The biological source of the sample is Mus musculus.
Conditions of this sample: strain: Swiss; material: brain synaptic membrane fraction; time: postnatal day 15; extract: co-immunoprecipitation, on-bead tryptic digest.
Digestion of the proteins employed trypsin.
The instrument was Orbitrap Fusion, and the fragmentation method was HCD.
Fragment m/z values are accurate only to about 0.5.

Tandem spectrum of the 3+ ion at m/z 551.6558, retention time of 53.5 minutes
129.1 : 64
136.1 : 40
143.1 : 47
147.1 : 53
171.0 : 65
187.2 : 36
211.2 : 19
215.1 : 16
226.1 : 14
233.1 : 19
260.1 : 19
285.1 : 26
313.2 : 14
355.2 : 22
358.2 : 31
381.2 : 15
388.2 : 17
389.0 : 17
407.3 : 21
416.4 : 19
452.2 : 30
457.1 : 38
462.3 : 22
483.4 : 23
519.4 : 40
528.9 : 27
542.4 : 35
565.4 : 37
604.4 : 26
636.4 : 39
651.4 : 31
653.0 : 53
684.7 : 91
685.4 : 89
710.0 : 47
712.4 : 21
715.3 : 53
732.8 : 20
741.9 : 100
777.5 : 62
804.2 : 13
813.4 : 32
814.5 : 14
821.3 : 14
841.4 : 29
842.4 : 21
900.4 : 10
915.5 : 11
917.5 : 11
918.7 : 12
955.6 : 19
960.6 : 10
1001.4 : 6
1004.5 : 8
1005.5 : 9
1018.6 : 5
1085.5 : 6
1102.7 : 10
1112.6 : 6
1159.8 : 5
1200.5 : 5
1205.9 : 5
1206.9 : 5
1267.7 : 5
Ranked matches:
#1 VANPPRLLQVIAM[Oxidation]SK (99%)
Modified residues: oxidation on M13
Mass error: +0.7 ppm
Explained intensity: 40%
Bonds covered: 9 of 14
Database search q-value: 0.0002
Taxon: Mus musculus
Observed mass: 1651.946 Da
Order taken from the database: P5-R6, L7-V10, M13-S14
Annotation: y(1)-H2O at 129.1 | a(2) at 143.1 | y(1) at 147.1 | b(2) at 171.0 | b(3) at 285.1 | y(3) at 381.2 | y(4) at 452.2 | y(12)(3+) at 457.1 | b(5)-NH3 at 462.3 | y(5) at 565.4 | y(11)(2+) at 636.4 | y(12)(2+) at 684.7 | y(13)(2+) at 741.9 | y(14)(2+) at 777.5 | y(9) at 1018.6